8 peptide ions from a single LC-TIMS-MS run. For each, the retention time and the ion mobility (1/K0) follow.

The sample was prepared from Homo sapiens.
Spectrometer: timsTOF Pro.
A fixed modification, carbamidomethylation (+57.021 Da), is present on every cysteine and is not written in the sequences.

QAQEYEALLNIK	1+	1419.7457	63.1	0.840
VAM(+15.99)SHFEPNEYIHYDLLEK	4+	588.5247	62.3	0.902
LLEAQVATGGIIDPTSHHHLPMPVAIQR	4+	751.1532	69.3	1.000
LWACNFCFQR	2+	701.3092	63.9	0.989
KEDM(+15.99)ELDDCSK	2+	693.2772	13.2	0.950
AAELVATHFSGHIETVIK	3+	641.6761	54.6	0.918
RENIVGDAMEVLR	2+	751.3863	63.3	1.055
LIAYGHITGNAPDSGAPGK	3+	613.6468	40.3	0.839